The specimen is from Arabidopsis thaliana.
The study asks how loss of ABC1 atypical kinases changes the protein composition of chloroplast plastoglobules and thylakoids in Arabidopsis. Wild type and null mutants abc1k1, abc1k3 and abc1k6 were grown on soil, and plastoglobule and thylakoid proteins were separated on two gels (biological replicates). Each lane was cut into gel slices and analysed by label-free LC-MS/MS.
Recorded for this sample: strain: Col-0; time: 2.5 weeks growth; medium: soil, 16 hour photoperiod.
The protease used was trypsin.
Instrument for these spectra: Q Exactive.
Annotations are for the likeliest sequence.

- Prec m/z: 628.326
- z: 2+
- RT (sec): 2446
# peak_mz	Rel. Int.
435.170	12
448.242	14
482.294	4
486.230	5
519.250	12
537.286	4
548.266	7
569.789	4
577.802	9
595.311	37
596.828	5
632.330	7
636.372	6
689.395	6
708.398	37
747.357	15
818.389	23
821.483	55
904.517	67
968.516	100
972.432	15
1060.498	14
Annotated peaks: {"968.516": "y8", "904.517": "y8-CH4SO", "821.483": "y7", "708.398": "y6", "595.311": "y5", "448.242": "y4", "435.170": "b3", "577.802": "y9(2+)"}
What it could be: {"TWM[Oxidation]LIFTAEK": "99%"}
Mods: oxidation on M3; Molecular formula: C59H90N12O16S; Monoisotopic mass: 1254.6318 Da; Precursor neutral mass: 1254.637 Da; Order taken from the database: T7-K10